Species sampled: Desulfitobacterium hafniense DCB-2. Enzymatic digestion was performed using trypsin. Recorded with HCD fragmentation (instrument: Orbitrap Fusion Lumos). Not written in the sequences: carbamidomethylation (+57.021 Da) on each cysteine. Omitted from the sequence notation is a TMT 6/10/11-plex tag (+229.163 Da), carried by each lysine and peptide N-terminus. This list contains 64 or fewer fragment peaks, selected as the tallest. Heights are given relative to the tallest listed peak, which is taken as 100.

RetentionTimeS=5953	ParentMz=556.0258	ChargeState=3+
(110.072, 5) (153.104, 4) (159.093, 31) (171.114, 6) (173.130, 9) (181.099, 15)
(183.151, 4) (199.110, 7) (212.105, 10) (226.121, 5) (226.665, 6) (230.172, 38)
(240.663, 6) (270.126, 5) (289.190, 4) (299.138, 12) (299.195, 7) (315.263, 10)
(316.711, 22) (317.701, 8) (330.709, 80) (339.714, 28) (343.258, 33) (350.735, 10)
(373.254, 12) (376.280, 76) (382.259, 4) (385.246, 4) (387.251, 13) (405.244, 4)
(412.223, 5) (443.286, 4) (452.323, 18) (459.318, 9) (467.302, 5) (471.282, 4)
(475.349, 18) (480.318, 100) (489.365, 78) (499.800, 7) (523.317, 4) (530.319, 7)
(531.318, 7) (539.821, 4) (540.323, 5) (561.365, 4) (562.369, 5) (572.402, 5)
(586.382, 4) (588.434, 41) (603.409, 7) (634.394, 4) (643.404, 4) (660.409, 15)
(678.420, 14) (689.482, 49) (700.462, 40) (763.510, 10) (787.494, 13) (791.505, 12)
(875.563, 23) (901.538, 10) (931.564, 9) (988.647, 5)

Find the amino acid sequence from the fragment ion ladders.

The precursor sits at m/z 556.0258 with charge 3+, so the neutral mass is 1665.056 Da.

y ladder from the C-terminus, baseline water + proton = 19.018:
y1 376.280: +357.262 = K(+229.16)
y2 489.365: +113.085 = L/I
y3 588.434: +99.069 = V
y4 689.482: +101.048 = T
y5 875.563: +186.081 = W
y6 988.647: +113.084 = L/I
Delta mass, final y ion to intact peptide (MH+): 677.42 = a gap that this step does not resolve

b ladder (N-terminus first), start = proton (1.007):
b1 343.258: +342.251 = L/I with the terminal +229.16
b2 480.318: +137.060 = H
b4 678.420: +198.102 = a gap that could be P + T
b5 791.505: +113.085 = L/I

Combined: LH<gap 198.102>LWTVLK. These steps give only the mass of each gap. Leu and Ile weigh the same, so both are written L.

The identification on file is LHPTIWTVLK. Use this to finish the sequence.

- PT: calculated 198.100, observed 198.102
Calculated mass 1665.038 Da; observed 1665.056 Da.

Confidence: very strong, 99%
Peak assignments: {"H immonium": 110.07, "W immonium": 159.09, "int(PT-CO)": 171.11, "int(PT-H2O)": 181.10, "int(PT)": 199.11, "intact tag": 230.17, "b2++": 240.66, "b3++": 289.19, "a1": 315.26, "b4-H2O++": 330.71, "b4++": 339.71, "b1": 343.26, "y1": 376.28, "b5-H2O++": 387.25, "a2": 452.32, "b2": 480.32, "y2": 489.37, "b7++": 539.82, "b7++ isotope": 540.32, "y3": 588.43, "b4-H2O": 660.41, "b4": 678.42, "y4": 689.48, "a5": 763.51, "b5": 791.51, "y5": 875.56, "y6": 988.65}